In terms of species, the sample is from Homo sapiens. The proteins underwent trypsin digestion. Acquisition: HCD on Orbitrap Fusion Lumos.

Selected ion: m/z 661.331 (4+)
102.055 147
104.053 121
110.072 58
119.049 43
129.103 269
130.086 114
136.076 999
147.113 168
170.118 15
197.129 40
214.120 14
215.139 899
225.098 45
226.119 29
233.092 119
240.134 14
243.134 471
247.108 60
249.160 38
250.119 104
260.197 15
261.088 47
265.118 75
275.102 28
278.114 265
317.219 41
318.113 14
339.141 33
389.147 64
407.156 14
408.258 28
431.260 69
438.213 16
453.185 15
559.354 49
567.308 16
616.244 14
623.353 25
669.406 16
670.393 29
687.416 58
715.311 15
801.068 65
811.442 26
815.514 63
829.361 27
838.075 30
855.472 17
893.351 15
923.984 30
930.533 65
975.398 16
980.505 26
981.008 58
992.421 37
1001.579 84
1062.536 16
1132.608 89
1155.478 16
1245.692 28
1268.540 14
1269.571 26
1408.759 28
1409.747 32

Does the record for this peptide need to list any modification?
No, none.

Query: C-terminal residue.
K, lysine.

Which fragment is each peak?
y1 at 147.113 | y2 at 260.197 | y3 at 317.219 | y4 at 431.260 | y5 at 559.354 | y6 at 687.416 | y7 at 815.514 | y7++ at 408.258 | y8 at 930.533 | y9 at 1001.579 | y10 at 1132.608 | y11 at 1245.692 | y11++ at 623.353 | y12 at 1408.759 | y14++ at 811.442 | y17++ at 980.505 | b2 at 243.134 | y1-H2O at 129.103 | y1-NH3 at 130.086 | y6-NH3 at 670.393 | a2 at 215.139 | int. NV at 214.120 | int. SH at 225.098 | int. YN-CO at 250.119 | int. YN at 278.114 | int. MAD at 318.113 | int. NSH at 339.141 | int. EYN-H2O at 389.147 | int. EYN at 407.156 | int. SHNV at 438.213 | int. NSHN at 453.185 | Imm-E at 102.055 | Imm-M at 104.053 | Imm-H at 110.072 | Imm-Y at 136.076 | y17++ iso1 at 981.008

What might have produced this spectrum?
LEYNYNSHNVYIMADKQKNGIK
Estimated confidence: 99%
Lower-ranked matches: nothing close

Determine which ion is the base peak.
m/z 136.076 is due to Imm-Y, that is, the immonium ion of tyrosine.

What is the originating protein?
Green fluorescent protein (GFP, P42212, Aequorea victoria), residues 141 to 162.